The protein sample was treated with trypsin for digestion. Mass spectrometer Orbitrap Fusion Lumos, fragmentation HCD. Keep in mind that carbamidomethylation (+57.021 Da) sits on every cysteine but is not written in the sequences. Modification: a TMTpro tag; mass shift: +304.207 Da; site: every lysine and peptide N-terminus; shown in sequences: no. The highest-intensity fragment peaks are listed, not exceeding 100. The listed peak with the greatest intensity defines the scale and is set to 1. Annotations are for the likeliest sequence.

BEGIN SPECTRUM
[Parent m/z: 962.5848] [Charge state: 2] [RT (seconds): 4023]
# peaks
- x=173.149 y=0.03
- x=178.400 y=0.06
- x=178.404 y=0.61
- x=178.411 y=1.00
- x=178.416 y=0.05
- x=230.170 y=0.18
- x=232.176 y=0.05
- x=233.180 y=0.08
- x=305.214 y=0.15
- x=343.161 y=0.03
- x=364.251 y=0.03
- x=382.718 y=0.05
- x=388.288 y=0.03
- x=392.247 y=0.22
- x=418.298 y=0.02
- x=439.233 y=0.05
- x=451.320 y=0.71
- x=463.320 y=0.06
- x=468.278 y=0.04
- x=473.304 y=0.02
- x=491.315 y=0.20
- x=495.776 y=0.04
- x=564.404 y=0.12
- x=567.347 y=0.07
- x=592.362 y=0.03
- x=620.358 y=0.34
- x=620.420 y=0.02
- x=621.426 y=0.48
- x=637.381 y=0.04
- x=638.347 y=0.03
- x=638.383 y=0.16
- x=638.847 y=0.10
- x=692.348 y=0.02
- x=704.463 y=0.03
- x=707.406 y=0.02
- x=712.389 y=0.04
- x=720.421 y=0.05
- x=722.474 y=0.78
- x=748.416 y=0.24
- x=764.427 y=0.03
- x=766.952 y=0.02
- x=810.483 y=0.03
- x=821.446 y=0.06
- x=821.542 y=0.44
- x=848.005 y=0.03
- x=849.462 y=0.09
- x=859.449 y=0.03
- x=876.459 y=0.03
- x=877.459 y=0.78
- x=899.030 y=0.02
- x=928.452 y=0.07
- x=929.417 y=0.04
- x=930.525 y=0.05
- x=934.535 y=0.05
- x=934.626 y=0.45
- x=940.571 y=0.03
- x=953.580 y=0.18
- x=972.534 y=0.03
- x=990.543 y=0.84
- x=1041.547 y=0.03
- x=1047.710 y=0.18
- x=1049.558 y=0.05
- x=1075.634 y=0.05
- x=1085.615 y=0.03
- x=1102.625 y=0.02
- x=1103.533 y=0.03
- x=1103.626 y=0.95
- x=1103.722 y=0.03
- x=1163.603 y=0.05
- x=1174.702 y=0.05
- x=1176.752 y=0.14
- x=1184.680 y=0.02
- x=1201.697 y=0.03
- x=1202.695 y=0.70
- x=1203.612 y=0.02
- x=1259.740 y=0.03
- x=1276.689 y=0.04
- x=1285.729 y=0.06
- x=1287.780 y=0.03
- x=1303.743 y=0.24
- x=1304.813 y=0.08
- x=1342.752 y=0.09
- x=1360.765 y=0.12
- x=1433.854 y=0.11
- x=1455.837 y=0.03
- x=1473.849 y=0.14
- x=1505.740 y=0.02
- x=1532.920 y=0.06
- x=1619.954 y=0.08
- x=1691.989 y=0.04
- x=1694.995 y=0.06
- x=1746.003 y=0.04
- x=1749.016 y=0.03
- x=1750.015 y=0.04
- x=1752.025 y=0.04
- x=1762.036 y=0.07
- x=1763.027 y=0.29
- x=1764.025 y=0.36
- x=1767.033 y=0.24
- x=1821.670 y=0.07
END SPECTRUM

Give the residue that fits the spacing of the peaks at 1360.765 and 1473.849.
A residue mass of 113.084, that of leucine or isoleucine (L/I), matches the observed gap of 113.084.

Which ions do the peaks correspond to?
305.214: intact tag, 364.251: a1, 392.247: b1, 451.320: y1, 463.320: a2, 473.304: b2-H2O, 491.315: b2, 564.404: y2, 592.362: a3, 620.358: b3, 621.426: y3, 704.463: y4-H2O, 720.421: a4, 722.474: y4, 748.416: b4, 821.542: y5, 849.462: a5, 859.449: b5-H2O, 877.459: b5, 934.626: y6, 953.580: parent-H2O^2, 972.534: b6-H2O, 990.543: b6, 1047.710: y7, 1075.634: a7, 1085.615: b7-H2O, 1103.626: b7, 1174.702: a8, 1176.752: y8, 1184.680: b8-H2O, 1202.695: b8, 1285.729: b9-H2O, 1287.780: y9-NH3, 1303.743: b9, 1304.813: y9, 1342.752: b10-H2O, 1360.765: b10, 1433.854: y10, 1455.837: b11-H2O, 1473.849: b11, 1532.920: y11

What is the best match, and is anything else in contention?
SVEQEILVTGIK
Assignment confidence: 0.99

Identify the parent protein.
ATP synthase F(1) complex subunit beta, mitochondrial (ATP5F1B, P06576), residues 177 to 188.

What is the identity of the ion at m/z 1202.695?
The peak at m/z 1202.695 is the ion b8, which here means the first 8 residues (SVEQEILV), charge 1+.

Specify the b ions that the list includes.
b1, b2, b3, b4, b5, b6, b7, b8, b9, b10 and b11.